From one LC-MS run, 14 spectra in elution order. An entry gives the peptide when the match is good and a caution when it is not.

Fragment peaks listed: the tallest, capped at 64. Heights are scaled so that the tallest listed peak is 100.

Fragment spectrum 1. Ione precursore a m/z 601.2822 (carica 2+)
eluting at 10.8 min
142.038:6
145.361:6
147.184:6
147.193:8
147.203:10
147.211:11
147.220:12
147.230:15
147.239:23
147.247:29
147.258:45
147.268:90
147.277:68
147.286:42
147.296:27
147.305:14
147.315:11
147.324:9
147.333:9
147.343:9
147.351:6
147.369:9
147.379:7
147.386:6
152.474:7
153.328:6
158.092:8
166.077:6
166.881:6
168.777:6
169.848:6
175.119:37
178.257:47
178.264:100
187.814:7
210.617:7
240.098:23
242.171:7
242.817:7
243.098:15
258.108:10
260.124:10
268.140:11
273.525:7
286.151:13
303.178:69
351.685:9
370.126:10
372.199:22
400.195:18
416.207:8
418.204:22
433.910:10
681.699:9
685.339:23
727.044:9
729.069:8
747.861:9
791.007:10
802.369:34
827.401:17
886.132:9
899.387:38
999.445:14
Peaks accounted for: -
Rank 1: unassigned

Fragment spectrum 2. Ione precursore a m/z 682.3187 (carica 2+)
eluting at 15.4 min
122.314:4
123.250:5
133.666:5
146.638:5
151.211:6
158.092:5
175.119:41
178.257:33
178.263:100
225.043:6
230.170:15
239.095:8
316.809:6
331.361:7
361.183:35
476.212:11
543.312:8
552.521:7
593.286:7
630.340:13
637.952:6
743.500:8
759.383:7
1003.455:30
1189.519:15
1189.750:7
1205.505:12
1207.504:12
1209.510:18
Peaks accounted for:
y(1)-NH3 158.09
y(1) 175.12
cleaved tag 230.17
y(3) 361.18
y(4) 476.21
b(4) 543.31
b(5) 630.34
b(6) 759.38
b(8) 1003.46
b(10) 1189.52
Rank 1: (tmt)-GGQASEEDADR - strong
Modifications: a TMT 6/10/11-plex tag on the N-terminus | Formula: C50[13C]4H87N16[15N]O24 | Error: +1.0 ppm | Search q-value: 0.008 | Source protein: Cell growth-regulating nucleolar protein (Lyar, G3GWE6) | Protein's organism: Cricetulus griseus | Order taken from the database: G1-A4, A9-D10

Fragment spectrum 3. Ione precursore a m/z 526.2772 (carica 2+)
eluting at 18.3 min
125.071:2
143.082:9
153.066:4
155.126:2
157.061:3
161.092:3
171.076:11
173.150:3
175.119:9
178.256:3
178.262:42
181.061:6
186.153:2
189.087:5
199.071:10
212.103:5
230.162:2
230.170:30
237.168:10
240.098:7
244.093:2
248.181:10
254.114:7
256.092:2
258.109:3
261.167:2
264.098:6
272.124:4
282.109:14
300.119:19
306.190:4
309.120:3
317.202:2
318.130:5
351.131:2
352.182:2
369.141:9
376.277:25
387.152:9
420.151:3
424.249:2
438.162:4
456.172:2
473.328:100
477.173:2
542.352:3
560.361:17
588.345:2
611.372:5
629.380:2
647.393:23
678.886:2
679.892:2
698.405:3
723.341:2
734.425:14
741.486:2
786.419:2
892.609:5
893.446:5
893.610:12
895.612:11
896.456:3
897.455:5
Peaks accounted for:
a(2) 189.09
b(2)-H2O 199.07
cleaved tag 230.17
internal-SSP-H2O 254.11
internal-SSP 272.12
b(3)-H2O 300.12
b(3) 318.13
y(1) 376.28
b(4)-H2O 387.15
y(2) 473.33
y(3)-H2O 542.35
y(3) 560.36
y(4)-H2O 629.38
y(4) 647.39
y(5) 734.43
Rank 1: (ac)-SSTSSSPK(tmt) - strong
Modifications: acetylation on the N-terminus and a TMT 6/10/11-plex tag on K8 | Formula: C40[13C]4H75N10[15N]O18 | Error: +0.2 ppm | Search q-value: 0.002 | Order taken from the database: S1-T3

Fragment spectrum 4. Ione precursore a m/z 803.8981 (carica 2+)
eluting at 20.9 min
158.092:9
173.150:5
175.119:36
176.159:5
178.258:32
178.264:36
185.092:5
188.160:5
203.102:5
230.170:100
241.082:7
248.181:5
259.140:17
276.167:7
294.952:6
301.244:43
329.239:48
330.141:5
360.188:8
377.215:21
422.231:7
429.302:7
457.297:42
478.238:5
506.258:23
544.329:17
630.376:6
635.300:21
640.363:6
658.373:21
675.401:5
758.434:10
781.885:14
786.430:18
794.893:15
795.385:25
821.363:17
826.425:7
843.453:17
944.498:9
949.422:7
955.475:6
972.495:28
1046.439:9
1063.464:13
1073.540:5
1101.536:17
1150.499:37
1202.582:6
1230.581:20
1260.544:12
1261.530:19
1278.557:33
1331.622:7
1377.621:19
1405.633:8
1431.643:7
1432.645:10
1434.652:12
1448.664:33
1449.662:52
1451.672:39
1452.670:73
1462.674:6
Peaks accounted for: -
Rank 1: not identified

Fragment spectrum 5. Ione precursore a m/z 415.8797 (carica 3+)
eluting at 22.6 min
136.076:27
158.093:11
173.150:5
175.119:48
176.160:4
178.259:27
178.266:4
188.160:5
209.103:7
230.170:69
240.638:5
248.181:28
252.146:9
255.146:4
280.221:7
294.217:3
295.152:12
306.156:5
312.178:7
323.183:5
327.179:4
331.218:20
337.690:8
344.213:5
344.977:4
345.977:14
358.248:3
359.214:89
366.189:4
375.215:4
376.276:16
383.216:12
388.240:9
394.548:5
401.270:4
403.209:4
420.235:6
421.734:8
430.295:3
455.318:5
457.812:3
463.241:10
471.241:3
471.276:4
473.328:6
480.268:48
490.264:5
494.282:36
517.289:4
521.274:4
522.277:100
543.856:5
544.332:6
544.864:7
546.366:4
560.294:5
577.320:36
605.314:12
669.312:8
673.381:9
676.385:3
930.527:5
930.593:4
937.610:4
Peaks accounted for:
imm(Y) 136.08
y(1)-NH3 158.09
y(1) 175.12
internal-AH 209.10
cleaved tag 230.17
y(4) 2+ 240.64
y(2)-NH3 295.15
internal-PAH 306.16
y(2) 312.18
a(1) 331.22
b(1) 359.21
y(3)-NH3 366.19
y(3) 383.22
prec-CH4SO 3+ 394.55
internal-PPAH 403.21
y(4)-NH3 463.24
y(4) 480.27
a(2) 494.28
b(2) 522.28
y(5)-NH3 560.29
y(5) 577.32
b(3)-CH4SO 605.31
b(3) 669.31
Rank 1: (tmt)-EYM(ox)PPAHR - very strong
Modifications: a TMT 6/10/11-plex tag on the N-terminus and oxidation on M3 | Formula: C52[13C]4H85N14[15N]O15S | Error: -0.2 ppm | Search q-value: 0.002 | Order taken from the database: none

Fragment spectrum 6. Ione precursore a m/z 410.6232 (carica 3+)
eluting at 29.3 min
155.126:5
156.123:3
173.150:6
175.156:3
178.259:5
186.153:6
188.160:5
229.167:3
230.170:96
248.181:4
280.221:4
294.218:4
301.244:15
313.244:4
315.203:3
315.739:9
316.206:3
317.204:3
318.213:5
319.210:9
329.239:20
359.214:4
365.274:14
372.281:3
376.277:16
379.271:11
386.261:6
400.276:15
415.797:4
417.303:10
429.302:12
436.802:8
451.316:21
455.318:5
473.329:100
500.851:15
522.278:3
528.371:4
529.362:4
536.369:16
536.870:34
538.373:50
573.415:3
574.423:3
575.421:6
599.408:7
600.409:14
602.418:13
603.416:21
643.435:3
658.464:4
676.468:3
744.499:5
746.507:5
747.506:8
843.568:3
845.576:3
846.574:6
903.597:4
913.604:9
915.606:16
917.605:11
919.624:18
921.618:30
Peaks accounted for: -
Rank 1: unidentified

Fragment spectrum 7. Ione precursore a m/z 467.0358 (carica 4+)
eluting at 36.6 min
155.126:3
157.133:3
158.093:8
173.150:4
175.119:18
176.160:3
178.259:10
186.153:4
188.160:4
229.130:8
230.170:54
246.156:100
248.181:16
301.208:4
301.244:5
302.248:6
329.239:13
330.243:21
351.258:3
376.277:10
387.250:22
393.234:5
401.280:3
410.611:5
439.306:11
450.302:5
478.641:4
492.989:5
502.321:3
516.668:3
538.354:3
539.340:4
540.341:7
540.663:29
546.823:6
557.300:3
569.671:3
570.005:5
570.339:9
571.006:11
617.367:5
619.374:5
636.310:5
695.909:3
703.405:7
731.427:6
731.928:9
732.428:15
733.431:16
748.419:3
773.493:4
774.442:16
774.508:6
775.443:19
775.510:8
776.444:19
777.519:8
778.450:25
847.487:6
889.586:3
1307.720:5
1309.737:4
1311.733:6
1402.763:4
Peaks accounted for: -
Rank 1: no confident match

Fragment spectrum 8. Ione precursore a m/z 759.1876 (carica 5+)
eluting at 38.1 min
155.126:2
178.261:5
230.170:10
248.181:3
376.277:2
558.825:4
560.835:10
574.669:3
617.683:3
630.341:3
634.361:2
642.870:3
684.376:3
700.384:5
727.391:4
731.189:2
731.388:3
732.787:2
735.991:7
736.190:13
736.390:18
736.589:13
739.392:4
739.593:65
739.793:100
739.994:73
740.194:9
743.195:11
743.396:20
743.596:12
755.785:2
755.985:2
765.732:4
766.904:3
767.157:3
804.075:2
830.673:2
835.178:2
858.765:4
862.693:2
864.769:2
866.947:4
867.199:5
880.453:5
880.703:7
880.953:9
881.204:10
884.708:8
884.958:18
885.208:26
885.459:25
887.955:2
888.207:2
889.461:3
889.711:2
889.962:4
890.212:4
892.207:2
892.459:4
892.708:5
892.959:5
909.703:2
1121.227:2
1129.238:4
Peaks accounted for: -
Rank 1: unidentified

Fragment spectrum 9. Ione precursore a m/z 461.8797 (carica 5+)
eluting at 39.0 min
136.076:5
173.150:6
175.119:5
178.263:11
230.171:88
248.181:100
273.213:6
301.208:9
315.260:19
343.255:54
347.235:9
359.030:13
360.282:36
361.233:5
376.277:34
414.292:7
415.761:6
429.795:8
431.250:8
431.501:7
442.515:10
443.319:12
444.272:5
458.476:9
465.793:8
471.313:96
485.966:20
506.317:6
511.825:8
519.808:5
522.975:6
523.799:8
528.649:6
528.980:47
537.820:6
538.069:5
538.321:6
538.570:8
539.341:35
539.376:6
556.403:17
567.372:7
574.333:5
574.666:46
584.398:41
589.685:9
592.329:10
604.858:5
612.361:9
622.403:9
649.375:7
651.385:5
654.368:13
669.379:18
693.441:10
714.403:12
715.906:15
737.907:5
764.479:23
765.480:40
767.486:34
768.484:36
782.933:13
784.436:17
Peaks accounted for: -
Rank 1: not identified

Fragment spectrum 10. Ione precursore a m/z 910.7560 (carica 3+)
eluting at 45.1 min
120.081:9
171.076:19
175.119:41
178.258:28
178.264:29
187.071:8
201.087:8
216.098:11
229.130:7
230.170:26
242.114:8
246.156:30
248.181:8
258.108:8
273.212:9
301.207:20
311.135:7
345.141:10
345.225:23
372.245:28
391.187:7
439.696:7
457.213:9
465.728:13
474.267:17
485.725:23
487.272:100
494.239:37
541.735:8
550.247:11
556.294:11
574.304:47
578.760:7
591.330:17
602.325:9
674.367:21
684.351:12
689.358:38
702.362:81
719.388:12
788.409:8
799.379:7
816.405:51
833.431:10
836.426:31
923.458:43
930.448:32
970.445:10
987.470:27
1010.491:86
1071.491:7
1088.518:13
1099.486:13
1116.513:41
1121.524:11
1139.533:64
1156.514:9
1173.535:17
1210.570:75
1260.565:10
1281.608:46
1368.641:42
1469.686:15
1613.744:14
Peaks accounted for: -
Rank 1: unassigned
A peptide near this m/z would explain some peaks: (tmt)-AADSQNNGEGSTSAAESSFSQEVAR/3 at m/z 910.42, with y(1) 175.12, y(2) 246.16, y(3) 345.23, b(2) 372.25, y(4) 474.27, b(3) 487.27, b(4) 574.30, y(5) 602.33, y(6) 689.36, b(5) 702.36, b(6) 816.41, y(7) 836.43, y(8) 923.46, b(7) 930.45, b(8) 987.47, y(9) 1010.49, b(9) 1116.51, y(10) 1139.53, b(10) 1173.54, y(11) 1210.57, b(11) 1260.57, y(12) 1281.61, y(13) 1368.64, y(14) 1469.69, y(16) 1613.74

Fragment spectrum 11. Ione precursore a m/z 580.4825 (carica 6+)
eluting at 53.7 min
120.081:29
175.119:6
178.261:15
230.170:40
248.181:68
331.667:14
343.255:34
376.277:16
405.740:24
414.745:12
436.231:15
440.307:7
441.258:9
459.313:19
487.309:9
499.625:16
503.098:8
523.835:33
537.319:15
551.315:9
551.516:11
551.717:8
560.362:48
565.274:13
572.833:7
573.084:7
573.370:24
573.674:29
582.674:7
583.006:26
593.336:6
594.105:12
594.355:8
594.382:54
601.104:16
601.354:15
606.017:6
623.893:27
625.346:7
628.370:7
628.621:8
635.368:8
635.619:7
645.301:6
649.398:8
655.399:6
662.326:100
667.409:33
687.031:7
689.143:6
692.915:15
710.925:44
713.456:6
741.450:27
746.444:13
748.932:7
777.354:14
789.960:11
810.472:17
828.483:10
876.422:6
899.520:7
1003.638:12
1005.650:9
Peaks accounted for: -
Rank 1: unassigned

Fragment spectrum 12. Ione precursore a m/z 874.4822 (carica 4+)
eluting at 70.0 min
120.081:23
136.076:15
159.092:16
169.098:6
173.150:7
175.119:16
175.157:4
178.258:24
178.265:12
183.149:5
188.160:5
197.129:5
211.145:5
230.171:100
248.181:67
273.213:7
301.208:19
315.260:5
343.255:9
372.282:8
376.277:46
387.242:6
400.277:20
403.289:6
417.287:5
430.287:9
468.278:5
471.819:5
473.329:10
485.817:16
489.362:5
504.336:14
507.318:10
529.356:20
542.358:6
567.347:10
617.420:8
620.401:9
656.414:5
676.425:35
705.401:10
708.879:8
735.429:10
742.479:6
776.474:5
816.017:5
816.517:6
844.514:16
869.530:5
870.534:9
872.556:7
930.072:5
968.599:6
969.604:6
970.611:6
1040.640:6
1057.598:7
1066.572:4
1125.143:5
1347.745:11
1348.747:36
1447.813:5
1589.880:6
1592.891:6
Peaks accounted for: -
Rank 1: not identified

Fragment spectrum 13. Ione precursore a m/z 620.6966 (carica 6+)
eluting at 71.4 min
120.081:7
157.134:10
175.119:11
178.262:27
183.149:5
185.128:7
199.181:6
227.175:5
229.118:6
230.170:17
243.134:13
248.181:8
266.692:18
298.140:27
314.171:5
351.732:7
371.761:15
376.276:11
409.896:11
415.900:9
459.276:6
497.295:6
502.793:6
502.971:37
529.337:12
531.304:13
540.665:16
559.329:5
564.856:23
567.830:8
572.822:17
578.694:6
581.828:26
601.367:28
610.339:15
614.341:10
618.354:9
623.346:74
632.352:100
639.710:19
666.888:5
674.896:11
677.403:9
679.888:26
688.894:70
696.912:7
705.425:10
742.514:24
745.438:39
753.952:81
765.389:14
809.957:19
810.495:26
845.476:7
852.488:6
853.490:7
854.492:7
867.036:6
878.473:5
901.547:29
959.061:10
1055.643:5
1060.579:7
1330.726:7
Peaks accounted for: -
Rank 1: unidentified

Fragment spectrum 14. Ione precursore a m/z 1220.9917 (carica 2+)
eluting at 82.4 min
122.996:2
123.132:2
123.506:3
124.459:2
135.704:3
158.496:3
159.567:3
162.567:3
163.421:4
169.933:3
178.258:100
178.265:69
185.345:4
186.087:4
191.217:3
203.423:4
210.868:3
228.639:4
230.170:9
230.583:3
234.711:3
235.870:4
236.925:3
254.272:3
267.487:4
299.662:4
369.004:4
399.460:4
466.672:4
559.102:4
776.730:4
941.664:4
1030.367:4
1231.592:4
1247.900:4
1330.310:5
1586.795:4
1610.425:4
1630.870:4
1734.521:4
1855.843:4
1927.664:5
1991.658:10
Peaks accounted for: -
Rank 1: no peptide assigned

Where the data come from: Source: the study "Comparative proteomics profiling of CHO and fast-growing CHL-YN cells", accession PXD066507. Organism(s): Cricetulus griseus. The study compares the proteomes of antibody-producing Chinese hamster lung (CHL-YN) cells, antibody-producing CHO-K1 cells and Chinese hamster lung tissue. The aim is to find which features of the fast-growing CHL-YN host come from the tissue and which are unique to the cell line. Biological triplicates of each group were TMT10plex-labelled, pooled and fractionated into 24 fractions, so each run holds all groups. The sample: tmt channels: CHO-K1-IgG cells, CHL-YN-IgG cells, lung tissue (triplicates); fraction: 24. Digestion of the proteins employed trypsin. For these measurements the instrument was Orbitrap Fusion Lumos and fragmentation was done by HCD.